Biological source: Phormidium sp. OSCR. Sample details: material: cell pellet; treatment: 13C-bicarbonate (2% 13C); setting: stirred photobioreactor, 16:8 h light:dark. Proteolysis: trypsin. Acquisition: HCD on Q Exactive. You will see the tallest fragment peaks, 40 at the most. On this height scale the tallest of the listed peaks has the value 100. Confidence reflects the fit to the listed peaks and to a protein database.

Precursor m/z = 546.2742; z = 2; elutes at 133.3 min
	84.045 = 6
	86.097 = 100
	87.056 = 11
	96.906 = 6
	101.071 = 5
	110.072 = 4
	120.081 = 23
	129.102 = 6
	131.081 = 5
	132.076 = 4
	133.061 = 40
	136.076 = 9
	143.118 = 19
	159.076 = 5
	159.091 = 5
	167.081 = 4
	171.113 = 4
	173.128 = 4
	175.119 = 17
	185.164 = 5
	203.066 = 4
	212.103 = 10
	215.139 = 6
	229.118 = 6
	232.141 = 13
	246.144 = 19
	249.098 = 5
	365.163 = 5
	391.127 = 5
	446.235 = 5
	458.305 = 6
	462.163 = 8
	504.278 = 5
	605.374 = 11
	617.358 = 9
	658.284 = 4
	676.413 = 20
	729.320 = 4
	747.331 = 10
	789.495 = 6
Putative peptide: M(+15.99)QDAITAVIN
Chance of being right: 0.99
Formula: C45H78N12O17S
Precursor error: +0.9 ppm
Matched intensity: 58%
Bond coverage: 5 of 9
Order not shown by the fragments: M1-D3, I5-A7
Peaks accounted for:
immonium Q-NH3	84.045
immonium L/I	86.097
immonium N	87.056
immonium Q	101.071
y1	133.061
int. AV-CO	143.118
int. AV	171.113
b2-CH4SO	212.103
int. IT	215.139
y2-NH3	229.118
y2	246.144
b3	391.127
b4	462.163
b6-H2O	658.284
b7-H2O	729.320
b7	747.331